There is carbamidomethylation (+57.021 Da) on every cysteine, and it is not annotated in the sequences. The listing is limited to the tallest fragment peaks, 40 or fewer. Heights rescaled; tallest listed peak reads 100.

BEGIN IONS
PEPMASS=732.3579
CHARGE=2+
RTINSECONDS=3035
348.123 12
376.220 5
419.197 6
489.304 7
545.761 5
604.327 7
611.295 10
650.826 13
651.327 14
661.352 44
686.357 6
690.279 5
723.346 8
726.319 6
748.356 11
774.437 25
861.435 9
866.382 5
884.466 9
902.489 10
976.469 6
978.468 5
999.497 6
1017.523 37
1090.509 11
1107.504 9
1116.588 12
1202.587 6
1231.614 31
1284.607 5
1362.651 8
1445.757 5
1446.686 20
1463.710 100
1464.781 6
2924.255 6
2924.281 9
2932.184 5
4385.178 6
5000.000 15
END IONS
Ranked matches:
1. YPLNDIHSWYR | fairly high
Mass error: +1.3 ppm
Backbone bonds with an ion: 6 of 10
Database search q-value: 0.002
Neutral mass: 1462.701 Da
Order not shown by the fragments: P2-L3, S8-R11
Fragment assignments:
611.295: y4
748.356: y5
861.435: y6
976.469: y7
1090.509: y8
545.761: y8++
650.826: y10++
1463.710: parent
651.327: y10++ iso1

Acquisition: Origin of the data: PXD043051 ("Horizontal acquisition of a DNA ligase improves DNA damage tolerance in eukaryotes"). The sample comes from Adineta vaga. Experimental condition: material: whole animal soluble protein extract. The protease here was trypsin. Instrument: timsTOF Pro.